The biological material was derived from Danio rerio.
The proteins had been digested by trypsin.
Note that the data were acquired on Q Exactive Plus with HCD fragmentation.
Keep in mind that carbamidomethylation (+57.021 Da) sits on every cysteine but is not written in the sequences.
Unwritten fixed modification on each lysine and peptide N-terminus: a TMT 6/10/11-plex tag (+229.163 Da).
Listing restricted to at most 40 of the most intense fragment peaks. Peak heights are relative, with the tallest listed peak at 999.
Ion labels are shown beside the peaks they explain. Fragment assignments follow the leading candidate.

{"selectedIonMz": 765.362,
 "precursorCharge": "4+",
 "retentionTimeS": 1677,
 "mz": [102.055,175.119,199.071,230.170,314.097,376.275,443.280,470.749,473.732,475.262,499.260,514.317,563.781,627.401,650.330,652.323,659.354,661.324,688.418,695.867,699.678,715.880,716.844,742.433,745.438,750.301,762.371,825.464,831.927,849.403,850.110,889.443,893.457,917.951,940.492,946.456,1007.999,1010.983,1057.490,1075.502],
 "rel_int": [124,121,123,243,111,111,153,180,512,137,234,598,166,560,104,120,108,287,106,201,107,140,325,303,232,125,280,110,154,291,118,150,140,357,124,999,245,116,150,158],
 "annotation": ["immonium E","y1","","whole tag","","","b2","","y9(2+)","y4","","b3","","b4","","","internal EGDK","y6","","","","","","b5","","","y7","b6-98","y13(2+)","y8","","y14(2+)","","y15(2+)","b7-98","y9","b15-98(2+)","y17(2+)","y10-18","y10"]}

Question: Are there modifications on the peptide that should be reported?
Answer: Yes, this peptide has phosphorylation on T6.

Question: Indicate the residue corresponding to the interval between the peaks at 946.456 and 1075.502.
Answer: The gap equals 129.046 and corresponds to glutamate (E), which has a residue mass of 129.043.

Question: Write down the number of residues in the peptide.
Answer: The peptide is 24 residues long.

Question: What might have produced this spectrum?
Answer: VNALDT[+79.9663]DGEGDKETEPSTGEQATR (99%)

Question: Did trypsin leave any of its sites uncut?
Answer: 1, on the C-terminal side of K12.

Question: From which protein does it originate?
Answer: Interleukin enhancer-binding factor 3 homolog (ilf3, Q6NXA4), residues 65 to 88; the same sequence is also encoded elsewhere (other genes: 1).

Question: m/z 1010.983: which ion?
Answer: The peak at m/z 1010.983 is the ion y17(2+), which here means the last 17 residues (GEGDKETEPSTGEQATR), charge 2+.